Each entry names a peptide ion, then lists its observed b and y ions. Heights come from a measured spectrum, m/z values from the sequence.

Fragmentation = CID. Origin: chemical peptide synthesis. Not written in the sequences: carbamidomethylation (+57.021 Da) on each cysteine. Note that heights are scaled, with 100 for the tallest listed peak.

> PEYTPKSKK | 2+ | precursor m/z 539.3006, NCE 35
mz[227.103] = 45 b2
mz[275.208] = 2 y2
mz[358.684] = 2 b6^2
mz[362.240] = 6 y3
mz[390.166] = 20 b3
mz[426.253] = 16 y7^2
mz[466.248] = 40 b8^2
mz[490.335] = 5 y4
mz[491.214] = 46 b4
mz[587.388] = 35 y5
mz[588.266] = 11 b5
mz[688.435] = 27 y6
mz[716.361] = 10 b6
mz[803.393] = 6 b7
mz[851.499] = 100 y7
mz[931.488] = 58 b8
mz[980.541] = 17 y8

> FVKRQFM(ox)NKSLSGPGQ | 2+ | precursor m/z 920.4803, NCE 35
mz[301.151] = 29 y3
mz[358.172] = 29 y4
mz[445.204] = 29 y5
mz[558.288] = 14 y6
mz[645.320] = 29 y7
mz[659.399] = 14 b5
mz[698.382] = 14 b11^2
mz[733.364] = 14 y13^2
mz[741.898] = 29 b12^2
mz[770.409] = 57 b13^2
mz[773.415] = 29 y8
mz[797.412] = 29 y14^2
mz[806.467] = 43 b6
mz[846.946] = 14 y15^2
mz[847.446] = 100 b15^2
mz[887.458] = 29 y9
mz[953.503] = 29 b7
mz[1067.546] = 14 b8
mz[1195.641] = 86 b9
mz[1282.672] = 14 b10
mz[1395.757] = 71 b11
mz[1482.789] = 14 b12
mz[1539.810] = 29 b13

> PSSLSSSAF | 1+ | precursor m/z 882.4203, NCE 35
mz[272.124] = 4 b3
mz[324.155] = 2 y3
mz[385.208] = 24 b4
mz[411.187] = 8 y4
mz[472.240] = 34 b5
mz[498.219] = 15 y5
mz[559.272] = 19 b6
mz[611.304] = 21 y6
mz[646.304] = 24 b7
mz[698.336] = 24 y7
mz[717.341] = 100 b8
mz[785.368] = 10 y8

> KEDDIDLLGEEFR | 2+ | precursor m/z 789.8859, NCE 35
mz[258.145] = 6 b2
mz[322.187] = 35 y2
mz[358.659] = 2 b6^2
mz[373.172] = 19 b3
mz[375.693] = 2 y6^2
mz[415.201] = 1 b7^2
mz[432.235] = 1 y7^2
mz[451.230] = 17 y3
mz[471.743] = 5 b8^2
mz[488.199] = 31 b4
mz[500.253] = 10 b9^2
mz[546.290] = 4 y9^2
mz[580.273] = 14 y4
mz[601.283] = 27 b5
mz[603.804] = 2 y10^2
mz[629.296] = 3 b11^2
mz[637.294] = 100 y5
mz[661.317] = 7 y11^2
mz[702.830] = 8 b12^2
mz[716.310] = 69 b6
mz[725.838] = 14 y12^2
mz[750.378] = 79 y6
mz[829.394] = 26 b7
mz[863.462] = 96 y7
mz[942.478] = 41 b8
mz[978.489] = 97 y8
mz[999.499] = 10 b9
mz[1091.573] = 65 y9
mz[1128.542] = 12 b10
mz[1206.600] = 33 y10
mz[1257.584] = 26 b11
mz[1321.627] = 42 y11
mz[1404.653] = 9 b12
mz[1450.670] = 41 y12

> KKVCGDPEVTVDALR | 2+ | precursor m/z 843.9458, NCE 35
mz[288.203] = 11 y2
mz[356.266] = 9 b3
mz[359.240] = 11 y3
mz[393.202] = 7 b7^2
mz[451.751] = 9 y8^2
mz[474.267] = 20 y4
mz[500.277] = 4 y9^2
mz[516.296] = 2 b4
mz[557.782] = 9 b10^2
mz[557.791] = 17 y10^2
mz[573.336] = 48 y5
mz[586.301] = 7 y11^2
mz[607.316] = 9 b11^2
mz[664.829] = 13 b12^2
mz[674.383] = 15 y6
mz[688.345] = 83 b6
mz[700.348] = 9 b13^2
mz[715.851] = 24 y13^2
mz[756.890] = 13 b14^2
mz[773.452] = 15 y7
mz[779.898] = 70 y14^2
mz[785.397] = 22 b7
mz[914.440] = 4 b8
mz[999.547] = 100 y9
mz[1013.508] = 9 b9
mz[1114.574] = 11 y10
mz[1171.595] = 11 y11
mz[1328.651] = 13 b12
mz[1331.626] = 11 y12
mz[1399.689] = 9 b13
mz[1430.694] = 15 y13
mz[1512.773] = 22 b14

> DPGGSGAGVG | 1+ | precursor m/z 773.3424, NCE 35
mz[414.162] = 3 b5
mz[447.220] = 1 y6
mz[471.183] = 3 b6
mz[504.241] = 1 y7
mz[542.221] = 23 b7
mz[561.263] = 5 y8
mz[599.242] = 12 b8
mz[658.315] = 3 y9
mz[698.310] = 100 b9